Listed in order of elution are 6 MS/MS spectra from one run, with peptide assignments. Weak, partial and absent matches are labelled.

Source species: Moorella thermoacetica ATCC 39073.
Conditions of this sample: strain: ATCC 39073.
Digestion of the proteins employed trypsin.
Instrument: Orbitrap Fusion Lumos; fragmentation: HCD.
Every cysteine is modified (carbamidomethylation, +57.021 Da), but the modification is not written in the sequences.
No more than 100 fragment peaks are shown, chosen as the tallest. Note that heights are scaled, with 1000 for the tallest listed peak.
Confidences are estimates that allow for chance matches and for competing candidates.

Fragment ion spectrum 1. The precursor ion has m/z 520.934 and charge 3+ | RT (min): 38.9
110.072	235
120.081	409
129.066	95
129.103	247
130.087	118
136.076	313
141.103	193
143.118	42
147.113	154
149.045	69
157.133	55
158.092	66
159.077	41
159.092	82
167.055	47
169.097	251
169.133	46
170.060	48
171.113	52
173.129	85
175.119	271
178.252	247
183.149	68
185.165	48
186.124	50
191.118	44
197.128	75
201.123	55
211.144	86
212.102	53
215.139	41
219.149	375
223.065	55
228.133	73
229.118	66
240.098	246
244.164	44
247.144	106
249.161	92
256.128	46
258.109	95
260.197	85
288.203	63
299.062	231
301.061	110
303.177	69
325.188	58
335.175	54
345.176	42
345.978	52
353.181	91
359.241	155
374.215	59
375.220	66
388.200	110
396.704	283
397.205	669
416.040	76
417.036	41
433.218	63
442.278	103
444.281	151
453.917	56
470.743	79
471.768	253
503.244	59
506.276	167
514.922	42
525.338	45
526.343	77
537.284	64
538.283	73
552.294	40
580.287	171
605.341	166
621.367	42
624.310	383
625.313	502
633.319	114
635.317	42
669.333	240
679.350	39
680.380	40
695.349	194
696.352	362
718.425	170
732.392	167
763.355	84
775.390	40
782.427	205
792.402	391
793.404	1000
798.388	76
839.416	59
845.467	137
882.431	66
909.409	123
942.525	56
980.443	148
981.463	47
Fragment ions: imm H at 110.072, imm F at 120.081, y1-18 at 129.103, y1-17 at 130.087, y1 at 147.113, y2 at 260.197, b3 at 433.218, y4 at 444.281, p-18(3+) at 514.922, a4 at 552.294, b4 at 580.287, b5 at 679.350, y8 at 882.431, b7 at 909.409, b8 at 980.443
Peptide: REFFVDDAHPSIK
Estimated probability: 90%
Elemental formula: C71H105N19O21
Probable co-eluting peptide: VFPASYAAGR [z=2] - y1 at 175.119, b2 at 247.144, y3 at 303.177, y4 at 374.215, y6 at 624.310, y7 at 695.349, y8 at 792.402

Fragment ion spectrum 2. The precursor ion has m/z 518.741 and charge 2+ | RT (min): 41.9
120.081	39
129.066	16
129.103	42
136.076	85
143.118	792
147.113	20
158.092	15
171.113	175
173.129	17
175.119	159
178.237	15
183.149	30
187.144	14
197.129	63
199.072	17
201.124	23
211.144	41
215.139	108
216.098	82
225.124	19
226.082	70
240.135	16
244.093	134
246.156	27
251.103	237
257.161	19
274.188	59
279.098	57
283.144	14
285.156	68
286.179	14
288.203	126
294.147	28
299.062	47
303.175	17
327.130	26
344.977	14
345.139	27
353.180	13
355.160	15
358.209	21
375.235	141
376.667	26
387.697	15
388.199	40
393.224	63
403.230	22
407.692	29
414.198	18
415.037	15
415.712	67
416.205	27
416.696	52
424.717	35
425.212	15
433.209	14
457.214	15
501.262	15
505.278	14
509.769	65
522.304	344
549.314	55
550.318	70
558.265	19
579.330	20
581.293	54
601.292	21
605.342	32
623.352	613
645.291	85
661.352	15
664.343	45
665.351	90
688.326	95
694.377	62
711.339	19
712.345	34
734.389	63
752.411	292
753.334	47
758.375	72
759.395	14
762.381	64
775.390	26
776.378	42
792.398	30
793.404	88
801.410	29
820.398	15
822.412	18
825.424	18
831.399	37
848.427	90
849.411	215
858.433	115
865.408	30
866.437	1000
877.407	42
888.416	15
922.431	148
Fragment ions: y1-18 at 129.103, imm Y at 136.076, y1 at 147.113, a2 at 251.103, b2 at 279.098, y2 at 294.147, y3 at 457.214, y4 at 558.265, y5-64 at 581.293, y5 at 645.291, y6-64 at 694.377, y6 at 758.375
Peptide: DYLSTYM[+15.9949]K
Estimated probability: 90%
Elemental formula: C46H69N9O16S
Probable co-eluting peptide: GINETFTVR [z=2] - b2 at 171.113, y1 at 175.119, y2 at 274.188, b3 at 285.156, y3 at 375.235, b4 at 414.198, y4 at 522.304, y5 at 623.352, y7 at 866.437

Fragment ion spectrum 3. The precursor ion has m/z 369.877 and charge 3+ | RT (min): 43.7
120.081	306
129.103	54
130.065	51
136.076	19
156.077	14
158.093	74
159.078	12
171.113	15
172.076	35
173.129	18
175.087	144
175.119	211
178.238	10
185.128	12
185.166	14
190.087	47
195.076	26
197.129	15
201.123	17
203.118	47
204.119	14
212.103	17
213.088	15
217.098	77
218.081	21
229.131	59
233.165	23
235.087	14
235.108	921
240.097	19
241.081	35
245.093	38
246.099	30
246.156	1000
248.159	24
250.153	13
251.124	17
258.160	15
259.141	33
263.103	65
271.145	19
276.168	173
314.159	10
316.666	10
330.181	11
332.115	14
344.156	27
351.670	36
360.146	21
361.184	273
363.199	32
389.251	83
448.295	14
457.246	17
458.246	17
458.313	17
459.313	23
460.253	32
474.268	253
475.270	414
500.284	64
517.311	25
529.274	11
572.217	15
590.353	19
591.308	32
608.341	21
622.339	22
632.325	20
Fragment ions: no ion series assigned
Peptide: none found

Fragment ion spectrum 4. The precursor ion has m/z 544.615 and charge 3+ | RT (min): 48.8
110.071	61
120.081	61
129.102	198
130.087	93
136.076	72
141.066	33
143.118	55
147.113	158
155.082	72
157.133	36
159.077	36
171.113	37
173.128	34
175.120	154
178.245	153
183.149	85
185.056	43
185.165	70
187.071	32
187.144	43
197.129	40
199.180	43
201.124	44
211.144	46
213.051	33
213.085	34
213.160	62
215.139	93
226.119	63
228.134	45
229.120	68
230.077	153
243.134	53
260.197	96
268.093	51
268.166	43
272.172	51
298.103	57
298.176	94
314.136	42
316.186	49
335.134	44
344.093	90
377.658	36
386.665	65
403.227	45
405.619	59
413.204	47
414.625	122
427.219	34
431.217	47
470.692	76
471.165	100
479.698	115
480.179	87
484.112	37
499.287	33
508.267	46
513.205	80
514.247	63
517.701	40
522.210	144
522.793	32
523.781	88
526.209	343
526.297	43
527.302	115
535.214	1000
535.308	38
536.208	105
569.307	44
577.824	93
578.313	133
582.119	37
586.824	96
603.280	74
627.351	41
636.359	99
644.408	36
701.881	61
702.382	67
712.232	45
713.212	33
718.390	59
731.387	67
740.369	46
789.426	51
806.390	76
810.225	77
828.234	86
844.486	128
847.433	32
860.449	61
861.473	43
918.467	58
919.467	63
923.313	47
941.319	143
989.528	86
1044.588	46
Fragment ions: imm H at 110.071, imm F at 120.081, y1-18 at 129.102, y1-17 at 130.087, y1 at 147.113, b2-17 at 213.051, b2 at 230.077, b3-17 at 344.093, y9(2+) at 522.793, y10-18(2+) at 577.824, y10-17(2+) at 578.313, y10(2+) at 586.824, y5 at 603.280, y11-18(2+) at 627.351, y11(2+) at 636.359, y12(2+) at 701.881, y12(2+)+i at 702.382, y6 at 731.387, y9 at 1044.588
Peptide: DNMVQTVIKDGFHK
Estimated probability: 99%
Elemental formula: C71H114N20O22S
From protein: D-xylose-binding periplasmic protein (Moth_2022, Q2RGX1)
Taxon: Moorella thermoacetica

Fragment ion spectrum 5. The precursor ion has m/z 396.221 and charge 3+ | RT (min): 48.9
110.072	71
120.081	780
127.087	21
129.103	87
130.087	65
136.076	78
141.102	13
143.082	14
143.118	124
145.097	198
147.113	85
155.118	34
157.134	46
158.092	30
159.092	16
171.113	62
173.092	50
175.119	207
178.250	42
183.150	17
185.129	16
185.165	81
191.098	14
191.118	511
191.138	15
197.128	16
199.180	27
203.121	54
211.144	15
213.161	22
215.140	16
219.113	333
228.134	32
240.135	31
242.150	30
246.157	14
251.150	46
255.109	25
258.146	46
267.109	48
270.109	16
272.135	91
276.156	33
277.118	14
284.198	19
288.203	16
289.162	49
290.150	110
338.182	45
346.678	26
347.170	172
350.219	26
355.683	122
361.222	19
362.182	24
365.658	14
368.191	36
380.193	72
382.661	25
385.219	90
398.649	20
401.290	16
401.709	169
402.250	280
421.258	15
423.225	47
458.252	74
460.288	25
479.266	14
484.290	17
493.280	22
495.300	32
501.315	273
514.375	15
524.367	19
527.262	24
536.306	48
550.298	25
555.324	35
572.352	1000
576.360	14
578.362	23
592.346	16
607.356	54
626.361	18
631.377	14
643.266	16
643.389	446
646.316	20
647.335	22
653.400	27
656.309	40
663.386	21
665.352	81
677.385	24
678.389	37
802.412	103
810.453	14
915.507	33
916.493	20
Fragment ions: imm H at 110.072, imm F at 120.081, y1-18 at 129.103, y1-17 at 130.087, a2 at 145.097, y1 at 147.113, b2 at 173.092, y2-18 at 258.146, y2 at 276.156, internal-AVL at 284.198, internal-VLH at 350.219, internal-LHE-18 at 362.182, internal-LHE at 380.193, y6(2+) at 401.709, internal-AVLH at 421.258, y3 at 423.225, y7(2+) at 458.252, internal-VLHE at 479.266, internal-LHEL at 493.280, internal-HELF at 527.262, y4 at 536.306, y5-18 at 647.335, y5 at 665.352, y6 at 802.412
Peptide: TAVLHELFEK
Estimated probability: 99%
Elemental formula: C55H87N13O16

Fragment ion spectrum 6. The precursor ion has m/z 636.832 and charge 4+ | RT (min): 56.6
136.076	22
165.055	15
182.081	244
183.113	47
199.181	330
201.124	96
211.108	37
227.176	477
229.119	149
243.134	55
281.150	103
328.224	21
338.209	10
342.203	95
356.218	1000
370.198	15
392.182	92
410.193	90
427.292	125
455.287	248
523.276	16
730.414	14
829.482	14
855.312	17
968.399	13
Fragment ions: b2 at 243.134, y9 at 829.482
Peptide: IESHNHPSAIEPFQGAATGVGGIVR
Estimated probability: 60%